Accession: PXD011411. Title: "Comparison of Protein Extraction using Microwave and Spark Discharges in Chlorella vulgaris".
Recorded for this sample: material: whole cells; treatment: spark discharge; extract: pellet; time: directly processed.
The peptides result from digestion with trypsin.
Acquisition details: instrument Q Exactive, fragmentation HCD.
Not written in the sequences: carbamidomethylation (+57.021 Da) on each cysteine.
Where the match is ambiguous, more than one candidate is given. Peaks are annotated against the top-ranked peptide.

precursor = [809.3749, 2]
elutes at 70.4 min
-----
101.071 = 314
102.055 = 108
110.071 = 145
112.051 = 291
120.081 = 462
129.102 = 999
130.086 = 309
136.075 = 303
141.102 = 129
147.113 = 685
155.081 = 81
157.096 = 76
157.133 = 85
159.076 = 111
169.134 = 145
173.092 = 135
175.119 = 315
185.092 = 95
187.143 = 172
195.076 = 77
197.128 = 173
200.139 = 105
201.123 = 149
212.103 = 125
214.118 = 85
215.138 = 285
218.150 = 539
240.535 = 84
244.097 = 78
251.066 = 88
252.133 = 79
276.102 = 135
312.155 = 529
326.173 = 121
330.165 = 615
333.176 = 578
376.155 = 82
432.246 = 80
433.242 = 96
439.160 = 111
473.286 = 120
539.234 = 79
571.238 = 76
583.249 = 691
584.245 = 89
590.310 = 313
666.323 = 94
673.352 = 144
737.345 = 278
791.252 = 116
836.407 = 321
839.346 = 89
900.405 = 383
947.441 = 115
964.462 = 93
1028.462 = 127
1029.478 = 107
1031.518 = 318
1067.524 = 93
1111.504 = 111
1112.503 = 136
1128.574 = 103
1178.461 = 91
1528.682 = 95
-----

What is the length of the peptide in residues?
The peptide is 14 residues long.

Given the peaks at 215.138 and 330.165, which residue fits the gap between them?
Measured gap 115.027 versus residue mass 115.027: a match to aspartate (D).

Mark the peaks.
147.113 -> y1 | 218.150 -> y2 | 333.176 -> y3 | 432.246 -> y4 | 590.310 -> y6 | 737.345 -> y7 | 900.405 -> y8 | 215.138 -> b2 | 330.165 -> b3 | 1028.462 -> b8 | 129.102 -> y1-H2O | 130.086 -> y1-NH3 | 200.139 -> y2-H2O | 201.123 -> y2-NH3 | 673.352 -> y7-CH4SO | 836.407 -> y8-CH4SO | 1111.504 -> y10-CH4SO | 197.128 -> b2-H2O | 312.155 -> b3-H2O | 187.143 -> a2 | 159.076 -> SA internal | 276.102 -> M(ox)Q internal | 376.155 -> DLM(ox) internal | 439.160 -> M(ox)QY internal | 101.071 -> Imm-Q | 136.075 -> Imm-Y | 1112.503 -> y10-CH4SO M+1

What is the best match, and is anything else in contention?
* LTDLM(ox)QYM(ox)SAVDAK (0.99)

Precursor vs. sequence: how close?
Calculation gives m/z 809.3786, hence an error of -4.5 ppm.

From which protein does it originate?
Glyceraldehyde-3-phosphate dehydrogenase (D9Q98_003524, A0A9D4TSS6), residues 378 to 391.

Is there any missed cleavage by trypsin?
Zero missed sites.